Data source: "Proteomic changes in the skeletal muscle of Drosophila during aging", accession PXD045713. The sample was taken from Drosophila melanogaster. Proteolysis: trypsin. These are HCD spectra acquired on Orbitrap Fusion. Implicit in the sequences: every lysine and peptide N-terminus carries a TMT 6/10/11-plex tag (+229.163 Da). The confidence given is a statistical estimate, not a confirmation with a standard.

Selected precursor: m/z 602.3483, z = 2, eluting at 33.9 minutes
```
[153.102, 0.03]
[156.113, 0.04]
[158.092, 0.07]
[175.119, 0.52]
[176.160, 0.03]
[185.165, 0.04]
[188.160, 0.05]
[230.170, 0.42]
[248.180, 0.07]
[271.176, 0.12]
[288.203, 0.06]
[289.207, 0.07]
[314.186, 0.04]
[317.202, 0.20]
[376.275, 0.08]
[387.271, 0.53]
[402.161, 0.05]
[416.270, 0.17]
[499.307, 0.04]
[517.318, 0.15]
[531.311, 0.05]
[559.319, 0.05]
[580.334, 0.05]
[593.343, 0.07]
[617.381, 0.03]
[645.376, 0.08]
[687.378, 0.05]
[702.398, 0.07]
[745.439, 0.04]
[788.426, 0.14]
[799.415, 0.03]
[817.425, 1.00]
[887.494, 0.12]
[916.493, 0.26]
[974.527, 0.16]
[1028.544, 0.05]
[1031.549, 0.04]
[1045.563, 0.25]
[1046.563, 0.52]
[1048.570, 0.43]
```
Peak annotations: 175.119 -> y(1) +R, 288.203 -> y(2) +I, 387.271 -> y(3) +V, 559.319 -> y(5) +GD, 687.378 -> y(6) +Q, 788.426 -> y(7) +T, 887.494 -> y(8) +V, 317.202 -> b(1) +S, 416.270 -> b(2) +V, 517.318 -> b(3) +T, 645.376 -> b(4) +Q, 702.398 -> b(5) +G, 817.425 -> b(6) +D, 916.493 -> b(7) +V, 158.092 -> y(1)-NH3, 271.176 -> y(2)-NH3, 499.307 -> b(3)-H2O, 799.415 -> b(6)-H2O, 289.207 -> a(1), 617.381 -> a(4), 593.343 -> prec-H2O 2+, 402.161 -> int TQGD, 230.170 -> whole tag
Candidates, best first:
1. SVTQGDVIR	0.99
PTMs: only the fixed ones
Calculated mass: 1202.6822 Da
Explained intensity: 69%
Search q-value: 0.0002
Organism: Drosophila melanogaster
Precursor neutral mass: 1202.682 Da
Order not fixed by the main ion series: none